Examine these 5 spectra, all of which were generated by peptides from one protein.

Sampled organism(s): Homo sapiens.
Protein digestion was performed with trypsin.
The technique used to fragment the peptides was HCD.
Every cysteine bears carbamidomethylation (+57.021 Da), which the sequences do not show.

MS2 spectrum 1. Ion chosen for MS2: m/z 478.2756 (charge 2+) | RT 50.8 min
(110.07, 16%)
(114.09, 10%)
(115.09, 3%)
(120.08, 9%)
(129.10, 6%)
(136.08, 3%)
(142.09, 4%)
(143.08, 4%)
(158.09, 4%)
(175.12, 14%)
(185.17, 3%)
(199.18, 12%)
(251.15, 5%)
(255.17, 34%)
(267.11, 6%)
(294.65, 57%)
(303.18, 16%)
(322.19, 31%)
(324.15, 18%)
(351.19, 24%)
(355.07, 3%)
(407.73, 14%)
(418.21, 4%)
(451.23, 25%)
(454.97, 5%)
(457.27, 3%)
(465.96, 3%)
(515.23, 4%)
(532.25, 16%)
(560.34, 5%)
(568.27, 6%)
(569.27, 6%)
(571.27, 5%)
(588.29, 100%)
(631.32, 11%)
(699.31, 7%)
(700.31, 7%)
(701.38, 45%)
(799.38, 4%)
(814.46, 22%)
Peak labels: 175.12 -> y1 +R; 322.19 -> y2 +F; 451.23 -> y3 +E; 588.29 -> y4 +H; 294.65 -> y4(2+); 701.38 -> y5 +I; 351.19 -> y5(2+); 814.46 -> y6 +L; 407.73 -> y6(2+); 142.09 -> b1 +[Acetyl]-V; 255.17 -> b2 +L; 158.09 -> y1-NH3; 571.27 -> y4-NH3; 114.09 -> a1; 251.15 -> IH internal; 267.11 -> HE internal; 110.07 -> imm(H); 120.08 -> imm(F)
Possible sequences:
* [Acetyl]-VLIHEFR (confidence 0.99)

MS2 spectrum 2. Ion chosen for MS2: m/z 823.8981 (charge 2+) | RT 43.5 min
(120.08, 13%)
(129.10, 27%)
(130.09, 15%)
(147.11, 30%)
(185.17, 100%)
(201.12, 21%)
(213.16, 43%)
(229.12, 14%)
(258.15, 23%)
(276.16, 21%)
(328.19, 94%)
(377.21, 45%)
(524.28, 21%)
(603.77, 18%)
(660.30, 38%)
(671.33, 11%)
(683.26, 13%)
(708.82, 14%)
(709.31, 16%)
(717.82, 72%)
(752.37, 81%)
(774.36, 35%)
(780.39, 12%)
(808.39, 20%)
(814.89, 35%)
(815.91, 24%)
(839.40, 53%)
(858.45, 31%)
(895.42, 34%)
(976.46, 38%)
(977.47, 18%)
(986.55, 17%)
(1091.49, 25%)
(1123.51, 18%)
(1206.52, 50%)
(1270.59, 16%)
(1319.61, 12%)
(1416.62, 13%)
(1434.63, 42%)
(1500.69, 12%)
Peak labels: 147.11 -> y1 +K; 276.16 -> y2 +E; 377.21 -> y3 +T; 524.28 -> y4 +F; 752.37 -> y6 +PM; 839.40 -> y7 +S; 976.46 -> y8 +H; 1091.49 -> y9 +D; 1206.52 -> y10 +N[Deamidated]; 603.77 -> y10(2+); 1319.61 -> y11 +I; 660.30 -> y11(2+); 1434.63 -> y12 +D; 717.82 -> y12(2+); 774.36 -> y13(2+) +I; 213.16 -> b2 +VI; 328.19 -> b3 +D; 671.33 -> b6 +IN[Deamidated]D; 808.39 -> b7 +H; 895.42 -> b8 +S; 1123.51 -> b10 +PM; 1270.59 -> b11 +F; 1500.69 -> b13 +TE; 129.10 -> y1-H2O; 130.09 -> y1-NH3; 258.15 -> y2-H2O; 1416.62 -> y12-H2O; 708.82 -> y12-H2O(2+); 185.17 -> a2; 780.39 -> a7; 814.89 -> precursor-H2O(2+); 201.12 -> ID-CO internal; 229.12 -> ID internal; 120.08 -> imm(F); 709.31 -> y12-H2O(2+) isotope
Possible sequences:
* VIDIN[Deamidated]DHSPMFTEK (confidence 0.99)

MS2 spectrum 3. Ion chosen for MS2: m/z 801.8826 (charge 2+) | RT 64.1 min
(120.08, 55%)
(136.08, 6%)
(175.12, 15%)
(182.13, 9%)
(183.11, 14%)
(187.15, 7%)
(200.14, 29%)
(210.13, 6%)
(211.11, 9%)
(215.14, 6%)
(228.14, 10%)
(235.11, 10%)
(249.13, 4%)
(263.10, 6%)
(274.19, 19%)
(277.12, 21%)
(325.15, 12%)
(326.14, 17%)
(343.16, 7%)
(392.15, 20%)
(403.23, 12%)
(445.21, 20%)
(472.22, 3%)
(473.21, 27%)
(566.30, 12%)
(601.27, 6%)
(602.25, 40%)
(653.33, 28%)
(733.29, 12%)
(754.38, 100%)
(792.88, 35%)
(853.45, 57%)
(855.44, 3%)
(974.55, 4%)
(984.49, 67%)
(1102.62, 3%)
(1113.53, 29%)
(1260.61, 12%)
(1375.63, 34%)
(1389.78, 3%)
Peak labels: 175.12 -> y1 +R; 274.19 -> y2 +V; 403.23 -> y3 +E; 566.30 -> y4 +Y; 653.33 -> y5 +S; 754.38 -> y6 +T; 853.45 -> y7 +V; 984.49 -> y8 +M; 1113.53 -> y9 +E; 1260.61 -> y10 +F; 1375.63 -> y11 +D; 228.14 -> b2 +QV; 343.16 -> b3 +D; 210.13 -> b2-H2O; 211.11 -> b2-NH3; 325.15 -> b3-H2O; 326.14 -> b3-NH3; 472.22 -> b4-H2O; 473.21 -> b4-NH3; 601.27 -> b5-H2O; 602.25 -> b5-NH3; 733.29 -> b6-NH3; 200.14 -> a2; 792.88 -> precursor-H2O(2+); 235.11 -> DF-CO internal; 249.13 -> FE-CO internal; 263.10 -> DF internal; 277.12 -> FE internal; 392.15 -> DFE internal; 120.08 -> imm(F); 136.08 -> imm(Y)
Possible sequences:
* QVDFEMVTSYEVR (confidence 0.99)

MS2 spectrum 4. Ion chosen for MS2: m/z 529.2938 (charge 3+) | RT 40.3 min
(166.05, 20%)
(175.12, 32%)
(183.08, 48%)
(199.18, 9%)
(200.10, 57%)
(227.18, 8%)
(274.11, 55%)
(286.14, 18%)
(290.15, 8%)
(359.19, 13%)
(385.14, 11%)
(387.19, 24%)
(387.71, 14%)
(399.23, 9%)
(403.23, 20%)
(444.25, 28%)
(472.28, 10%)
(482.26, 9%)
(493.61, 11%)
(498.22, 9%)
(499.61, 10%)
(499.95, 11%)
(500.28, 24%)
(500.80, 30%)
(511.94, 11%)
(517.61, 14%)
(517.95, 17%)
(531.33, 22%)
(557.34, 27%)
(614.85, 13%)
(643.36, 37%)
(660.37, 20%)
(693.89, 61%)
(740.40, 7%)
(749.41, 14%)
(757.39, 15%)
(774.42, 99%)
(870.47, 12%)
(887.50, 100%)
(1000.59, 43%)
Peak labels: 175.12 -> y1 +R; 290.15 -> y2 +D; 403.23 -> y3 +L; 531.33 -> y4 +K; 660.37 -> y5 +E; 774.42 -> y6 +N; 387.71 -> y6(2+); 887.50 -> y7 +I; 444.25 -> y7(2+); 1000.59 -> y8 +L; 500.80 -> y8(2+); 557.34 -> y9(2+) +L; 614.85 -> y10(2+) +D; 643.36 -> y11(2+) +G; 693.89 -> y12(2+) +T; 200.10 -> b2 +AQ; 757.39 -> y6-NH3; 870.47 -> y7-NH3; 749.41 -> y13-NH3(2+); 183.08 -> b2-NH3; 199.18 -> LL-CO internal; 227.18 -> LL internal; 274.11 -> TGD internal; 286.14 -> GDL internal; 387.19 -> TGDL internal; 399.23 -> GDLL internal
Possible sequences:
* AQTGDLLINEKLDR (confidence 0.99)

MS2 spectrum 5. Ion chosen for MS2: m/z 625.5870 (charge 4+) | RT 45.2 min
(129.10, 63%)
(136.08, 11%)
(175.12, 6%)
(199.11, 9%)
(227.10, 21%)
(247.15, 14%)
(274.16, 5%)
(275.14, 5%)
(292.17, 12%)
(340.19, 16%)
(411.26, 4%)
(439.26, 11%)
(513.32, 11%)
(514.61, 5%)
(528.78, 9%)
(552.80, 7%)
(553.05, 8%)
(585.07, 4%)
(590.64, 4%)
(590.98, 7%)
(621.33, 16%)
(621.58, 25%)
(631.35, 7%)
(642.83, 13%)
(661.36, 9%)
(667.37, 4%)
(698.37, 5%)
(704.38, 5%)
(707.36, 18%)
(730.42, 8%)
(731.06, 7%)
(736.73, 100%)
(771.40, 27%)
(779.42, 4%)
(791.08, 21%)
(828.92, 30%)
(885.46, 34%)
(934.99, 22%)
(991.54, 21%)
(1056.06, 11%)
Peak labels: 175.12 -> y1 +R; 513.32 -> y4 +PQL; 771.40 -> y6 +EE; 528.78 -> y8(2+) +RE; 642.83 -> y10(2+) +LD; 707.36 -> y11(2+) +E; 514.61 -> y12(3+) +K; 828.92 -> y13(2+) +D; 885.46 -> y14(2+) +L; 590.64 -> y14(3+); 934.99 -> y15(2+) +V; 991.54 -> y16(2+) +L; 661.36 -> y16(3+); 1056.06 -> y17(2+) +E; 704.38 -> y17(3+); 736.73 -> y18(3+) +P; 552.80 -> y18(4+); 791.08 -> y19(3+) +Y; 292.17 -> b2 +KY; 631.35 -> b5 +PEL; 730.42 -> b6 +V; 274.16 -> b2-H2O; 275.14 -> b2-NH3; 621.33 -> precursor-NH3(4+); 199.11 -> PE-CO internal; 227.10 -> PE internal; 340.19 -> PEL internal; 439.26 -> PELV internal; 667.37 -> PELVLD internal; 136.08 -> imm(Y); 553.05 -> y18(4+) isotope; 590.98 -> y14(3+) isotope; 621.58 -> precursor-NH3(4+) isotope
Possible sequences:
* KYPELVLDKELDREEEPQLR (confidence 0.99)

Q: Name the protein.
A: Protocadherin beta-16 (PCDHB16, Q9NRJ7).

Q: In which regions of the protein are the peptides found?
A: AQTGDLLINEKLDR (79-92), VIDINDHSPMFTEK (123-136), VLIHEFR (180-186), KYPELVLDKELDREEEPQLR (190-209), QVDFEMVTSYEVR (306-318).

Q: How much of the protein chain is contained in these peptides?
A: 68 of 776 residues, which is 9%.